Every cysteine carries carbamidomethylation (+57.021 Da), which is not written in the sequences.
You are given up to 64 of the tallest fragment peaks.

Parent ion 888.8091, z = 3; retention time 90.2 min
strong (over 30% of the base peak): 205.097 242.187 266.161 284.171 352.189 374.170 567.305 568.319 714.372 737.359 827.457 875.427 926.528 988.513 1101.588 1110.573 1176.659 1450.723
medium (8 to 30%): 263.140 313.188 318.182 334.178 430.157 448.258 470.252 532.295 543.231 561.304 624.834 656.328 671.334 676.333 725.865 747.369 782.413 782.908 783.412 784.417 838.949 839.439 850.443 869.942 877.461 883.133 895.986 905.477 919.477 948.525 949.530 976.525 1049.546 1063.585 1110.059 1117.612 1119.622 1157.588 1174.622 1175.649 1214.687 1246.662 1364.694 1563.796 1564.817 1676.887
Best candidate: GFLKDDAQLLISDNAHVIFPWHK, 0.90
Modifications: none
Calculated mass: 2663.3860 Da
Error: +7.3 ppm
Share of listed intensity explained: 62%
Bond coverage: 18 of 22
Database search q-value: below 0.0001
Source protein: Adenylosuccinate synthetase (purA, Q1D936)
Protein positions: 90-112
Taxon: Myxococcus xanthus
Marked peaks: y2 284.171; y3 470.252; y4 567.305; y5 714.372; y6 827.457; y7 926.528; y8 1063.585; y8++ 532.295; y10++ 624.834; y12 1450.723; y12++ 725.865; y13 1563.796; y13++ 782.413; y14 1676.887; y14++ 838.949; y19++ 1110.059; b2 205.097; b3 318.182; b5 561.304; b6 676.333; b7 747.369; b8 875.427; b9 988.513; b10 1101.588; b11 1214.687; b16++ 869.942; b17++ 919.477; b19++ 1049.546; y2-H2O 266.161; parent-NH3+++ 883.133; internal LK 242.187; internal AQL 313.188; internal DDAQ 430.157; y13++ M+1 782.908; y13++ M+2 783.412

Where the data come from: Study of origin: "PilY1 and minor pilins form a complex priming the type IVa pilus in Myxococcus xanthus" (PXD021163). Taxon: Myxococcus xanthus DK 1622. Experimental condition: strain: DK1622 derivative. Cleaved with trypsin. These spectra were measured on Q Exactive.